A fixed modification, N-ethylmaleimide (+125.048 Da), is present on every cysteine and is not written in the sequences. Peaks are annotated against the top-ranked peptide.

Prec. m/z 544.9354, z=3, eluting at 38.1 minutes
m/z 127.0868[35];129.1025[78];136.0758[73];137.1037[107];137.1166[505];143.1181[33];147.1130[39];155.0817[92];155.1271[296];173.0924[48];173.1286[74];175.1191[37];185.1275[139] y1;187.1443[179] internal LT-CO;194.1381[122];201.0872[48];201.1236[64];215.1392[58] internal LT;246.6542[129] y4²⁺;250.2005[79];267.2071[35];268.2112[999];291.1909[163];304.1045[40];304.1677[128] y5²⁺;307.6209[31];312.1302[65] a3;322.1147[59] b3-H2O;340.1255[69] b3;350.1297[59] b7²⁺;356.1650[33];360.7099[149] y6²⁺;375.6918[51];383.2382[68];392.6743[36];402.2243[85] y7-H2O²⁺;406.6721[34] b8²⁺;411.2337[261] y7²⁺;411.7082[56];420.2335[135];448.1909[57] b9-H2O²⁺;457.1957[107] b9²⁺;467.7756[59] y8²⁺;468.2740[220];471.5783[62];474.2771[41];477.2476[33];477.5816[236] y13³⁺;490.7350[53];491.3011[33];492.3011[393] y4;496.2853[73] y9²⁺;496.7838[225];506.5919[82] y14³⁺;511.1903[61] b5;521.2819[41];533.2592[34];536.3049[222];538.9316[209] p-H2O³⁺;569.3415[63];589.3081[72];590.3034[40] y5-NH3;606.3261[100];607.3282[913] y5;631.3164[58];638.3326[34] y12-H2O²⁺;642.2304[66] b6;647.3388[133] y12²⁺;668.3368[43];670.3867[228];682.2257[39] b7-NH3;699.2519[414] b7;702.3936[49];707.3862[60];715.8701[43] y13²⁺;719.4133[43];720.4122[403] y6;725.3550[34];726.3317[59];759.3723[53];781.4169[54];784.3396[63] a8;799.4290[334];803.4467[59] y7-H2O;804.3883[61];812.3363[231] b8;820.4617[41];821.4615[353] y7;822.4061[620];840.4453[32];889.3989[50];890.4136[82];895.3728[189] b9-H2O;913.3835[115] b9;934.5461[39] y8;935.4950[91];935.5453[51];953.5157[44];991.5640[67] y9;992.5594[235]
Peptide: DSHGNMGLTIDGNK[+8.0142]R[+10.0083]
Chance of being right: 99%
Formula: C52[13C]12H107N17[15N]6O24S
Theoretical neutral mass: 1631.7805 Da
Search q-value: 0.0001
Protein: Regulator of chromosome condensation (Rcc1, P25171)
Taxon: Drosophila melanogaster
Neutral mass: 1631.784 Da

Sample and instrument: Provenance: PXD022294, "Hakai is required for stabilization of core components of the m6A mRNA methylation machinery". The sample derives from Drosophila melanogaster. Digestion enzyme: trypsin. Instrument: Q Exactive Plus, HCD.